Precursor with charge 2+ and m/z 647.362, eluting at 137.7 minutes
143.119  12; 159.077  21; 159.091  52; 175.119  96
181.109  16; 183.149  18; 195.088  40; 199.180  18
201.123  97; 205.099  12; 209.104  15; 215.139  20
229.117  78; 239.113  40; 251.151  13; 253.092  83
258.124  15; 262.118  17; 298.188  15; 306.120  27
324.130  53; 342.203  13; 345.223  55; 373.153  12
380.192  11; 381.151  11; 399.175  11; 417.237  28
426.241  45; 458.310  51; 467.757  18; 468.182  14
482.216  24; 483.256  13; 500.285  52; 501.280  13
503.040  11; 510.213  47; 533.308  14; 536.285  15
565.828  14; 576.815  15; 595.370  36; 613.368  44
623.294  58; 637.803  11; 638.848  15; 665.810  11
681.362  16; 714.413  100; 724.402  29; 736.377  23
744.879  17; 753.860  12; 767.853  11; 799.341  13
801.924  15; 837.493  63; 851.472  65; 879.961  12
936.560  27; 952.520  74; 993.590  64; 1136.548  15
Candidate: DLITHTLPLDR
Conf.: 0.99
Also possible: -
Elemental formula: C57H96N16O18 | Calculated monoisotopic mass: 1292.7089 Da | Share of listed intensity explained: 39% | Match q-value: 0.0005 | Source protein: S-(hydroxymethyl)glutathione dehydrogenase (frmA, Q1LDY0) | Position in protein: 338-348 | Neutral mass: 1292.709 Da
Matched peaks:
y1 175.12
a2 201.12
b2 229.12
b3 342.20
y7-H2O++ 417.24
y7++ 426.24
y8-H2O++ 467.76
y4-NH3 483.26
y4 500.29
y9++ 533.31
y5 613.37
prec-NH3++ 638.85
b6 681.36
y6 714.41
y7 851.47
y8 952.52

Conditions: The sample analysed here came from Cupriavidus metallidurans CH34. The sample: medium: Tris-buffered mineral salt medium with sodium gluconate. Proteolysis: trypsin. Peptides were fragmented with HCD and the spectra were recorded on Orbitrap Exploris 480.